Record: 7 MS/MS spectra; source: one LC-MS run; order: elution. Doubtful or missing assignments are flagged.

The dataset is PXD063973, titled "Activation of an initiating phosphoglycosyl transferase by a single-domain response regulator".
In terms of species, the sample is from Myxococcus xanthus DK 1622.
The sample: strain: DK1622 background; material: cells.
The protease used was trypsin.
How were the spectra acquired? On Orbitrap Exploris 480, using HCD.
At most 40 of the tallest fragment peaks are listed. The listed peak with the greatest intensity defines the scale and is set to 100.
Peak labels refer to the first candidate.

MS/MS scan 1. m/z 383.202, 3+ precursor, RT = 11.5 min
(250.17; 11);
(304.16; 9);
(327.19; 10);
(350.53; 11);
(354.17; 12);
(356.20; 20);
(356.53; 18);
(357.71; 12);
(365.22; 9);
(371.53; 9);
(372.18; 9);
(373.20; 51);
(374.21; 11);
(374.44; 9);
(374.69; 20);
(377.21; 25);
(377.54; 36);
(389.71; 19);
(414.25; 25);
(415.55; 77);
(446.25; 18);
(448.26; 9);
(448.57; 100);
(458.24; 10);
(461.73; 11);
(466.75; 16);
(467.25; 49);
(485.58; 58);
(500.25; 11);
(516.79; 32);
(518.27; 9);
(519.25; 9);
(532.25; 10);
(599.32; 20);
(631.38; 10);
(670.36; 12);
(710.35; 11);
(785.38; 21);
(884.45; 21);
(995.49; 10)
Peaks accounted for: none made
Likeliest peptide: unidentified

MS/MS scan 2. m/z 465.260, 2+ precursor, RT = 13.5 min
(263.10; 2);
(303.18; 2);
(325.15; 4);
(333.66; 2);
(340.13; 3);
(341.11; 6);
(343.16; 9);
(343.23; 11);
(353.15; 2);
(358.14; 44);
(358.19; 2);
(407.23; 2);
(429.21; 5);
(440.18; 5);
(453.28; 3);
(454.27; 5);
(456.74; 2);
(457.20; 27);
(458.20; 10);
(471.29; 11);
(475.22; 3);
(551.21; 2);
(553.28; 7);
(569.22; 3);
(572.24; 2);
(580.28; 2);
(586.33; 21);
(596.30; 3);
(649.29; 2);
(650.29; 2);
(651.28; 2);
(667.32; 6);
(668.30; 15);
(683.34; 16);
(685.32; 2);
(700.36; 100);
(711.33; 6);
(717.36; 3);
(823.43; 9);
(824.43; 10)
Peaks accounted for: none made
Likeliest peptide: no peptide assigned

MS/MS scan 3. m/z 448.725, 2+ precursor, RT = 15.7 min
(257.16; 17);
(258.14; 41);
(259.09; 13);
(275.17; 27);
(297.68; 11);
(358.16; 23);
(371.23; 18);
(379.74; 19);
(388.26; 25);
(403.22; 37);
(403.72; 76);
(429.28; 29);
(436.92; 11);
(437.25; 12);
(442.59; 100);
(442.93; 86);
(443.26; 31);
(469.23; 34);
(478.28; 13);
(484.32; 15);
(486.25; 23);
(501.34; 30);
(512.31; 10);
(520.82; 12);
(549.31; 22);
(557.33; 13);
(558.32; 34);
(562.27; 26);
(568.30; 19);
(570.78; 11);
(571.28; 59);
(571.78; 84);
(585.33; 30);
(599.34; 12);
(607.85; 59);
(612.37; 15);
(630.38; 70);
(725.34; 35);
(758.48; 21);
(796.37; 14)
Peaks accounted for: none made
Likeliest peptide: unidentified
Some peaks fit a peptide that may have been co-isolated: KVEEVKELLQK [z=3] - 275.17 y2; 388.26 y3; 486.25 b4; 501.34 y4; 585.33 b5; 630.38 y5; 758.48 y6

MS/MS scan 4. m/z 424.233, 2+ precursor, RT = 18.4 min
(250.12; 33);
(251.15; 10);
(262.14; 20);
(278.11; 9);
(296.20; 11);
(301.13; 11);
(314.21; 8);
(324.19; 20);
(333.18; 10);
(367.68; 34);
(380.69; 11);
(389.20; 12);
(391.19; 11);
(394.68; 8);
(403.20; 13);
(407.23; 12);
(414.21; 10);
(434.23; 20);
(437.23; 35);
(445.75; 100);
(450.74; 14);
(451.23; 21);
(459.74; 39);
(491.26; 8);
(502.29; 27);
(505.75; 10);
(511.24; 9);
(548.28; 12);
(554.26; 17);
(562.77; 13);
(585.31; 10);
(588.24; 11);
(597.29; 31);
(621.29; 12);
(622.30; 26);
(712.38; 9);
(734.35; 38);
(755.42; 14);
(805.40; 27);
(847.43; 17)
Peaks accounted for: 262.14 y2; 621.29 y5
Likeliest peptide: LLMVEDK [35%]
Apparently also in the isolation window: FNYLHYTADK [z=3] - 333.18 y3; 434.23 y4; 597.29 y5; 734.35 y6; 847.43 y7

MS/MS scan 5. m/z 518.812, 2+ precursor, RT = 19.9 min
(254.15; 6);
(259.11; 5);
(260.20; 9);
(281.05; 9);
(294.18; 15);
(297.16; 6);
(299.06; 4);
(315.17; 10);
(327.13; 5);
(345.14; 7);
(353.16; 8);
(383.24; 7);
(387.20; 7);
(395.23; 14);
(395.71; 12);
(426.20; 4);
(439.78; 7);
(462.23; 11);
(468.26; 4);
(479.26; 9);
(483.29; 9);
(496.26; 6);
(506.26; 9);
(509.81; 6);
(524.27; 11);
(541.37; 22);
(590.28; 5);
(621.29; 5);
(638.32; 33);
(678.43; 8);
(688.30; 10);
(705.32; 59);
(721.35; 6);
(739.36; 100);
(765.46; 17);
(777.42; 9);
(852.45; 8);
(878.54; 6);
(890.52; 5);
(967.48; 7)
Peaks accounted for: 765.46 y7; 506.26 b5; 483.29 y9²⁺; 439.78 y8²⁺; 383.24 y7²⁺; 509.81 prec-H2O²⁺; 878.54 y8; 254.15 b3-H2O; 890.52 b9
Likeliest peptide: ASLFSAKGKK [80%]
Apparently also in the isolation window: GKEFQDITNETFK [z=3] - 294.18 y2; 315.17 b3; 395.23 y3; 462.23 b4; 524.27 y4; 638.32 y5; 705.32 b6; 739.36 y6; 852.45 y7; 967.48 y8

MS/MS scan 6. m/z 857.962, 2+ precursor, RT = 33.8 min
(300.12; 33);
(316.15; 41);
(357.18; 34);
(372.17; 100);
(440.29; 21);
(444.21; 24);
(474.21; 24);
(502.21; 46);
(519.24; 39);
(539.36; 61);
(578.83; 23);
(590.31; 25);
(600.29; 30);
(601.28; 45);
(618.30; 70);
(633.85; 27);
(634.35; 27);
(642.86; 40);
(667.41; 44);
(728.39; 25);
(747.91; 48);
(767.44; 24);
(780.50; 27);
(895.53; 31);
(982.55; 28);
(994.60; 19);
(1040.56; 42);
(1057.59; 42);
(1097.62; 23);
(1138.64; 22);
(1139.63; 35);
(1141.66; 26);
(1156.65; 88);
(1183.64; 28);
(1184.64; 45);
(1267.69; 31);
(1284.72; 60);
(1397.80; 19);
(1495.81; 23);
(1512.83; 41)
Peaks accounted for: none made
Likeliest peptide: no peptide assigned

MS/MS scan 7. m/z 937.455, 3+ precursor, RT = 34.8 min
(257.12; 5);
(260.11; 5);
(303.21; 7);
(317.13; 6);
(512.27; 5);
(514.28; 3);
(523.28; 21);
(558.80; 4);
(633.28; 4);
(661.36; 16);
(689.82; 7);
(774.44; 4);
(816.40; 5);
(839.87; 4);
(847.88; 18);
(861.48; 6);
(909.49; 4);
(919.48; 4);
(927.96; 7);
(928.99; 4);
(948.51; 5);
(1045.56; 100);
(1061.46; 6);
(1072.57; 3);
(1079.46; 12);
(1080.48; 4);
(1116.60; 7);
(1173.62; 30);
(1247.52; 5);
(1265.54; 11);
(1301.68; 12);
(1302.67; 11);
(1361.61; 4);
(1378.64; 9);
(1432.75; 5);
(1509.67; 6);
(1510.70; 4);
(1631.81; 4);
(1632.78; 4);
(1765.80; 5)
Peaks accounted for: 1045.56 y10; 1173.62 y12; 523.28 y10²⁺; 661.36 y6; 1079.46 b11; 1301.68 y13; 1265.54 b12; 1378.64 b13; 1116.60 y11; 1061.46 b11-H2O; 1509.67 b14; 317.13 int. MQG; 861.48 y8; 948.51 y9; 257.12 b3; 260.11 int. MQ; 1247.52 b12-H2O; 1765.80 b17; 1361.61 b13-NH3; 774.44 y7; 558.80 y11²⁺; 514.28 y10-H2O²⁺
Likeliest peptide: AGQSGFEATTEWLMQGAPSSLGTTQVR [80%]; alternatively TGQGGFEATTEWLMQGAPSSLGTTQVR [5%]
More than one sequence is compatible with the scan.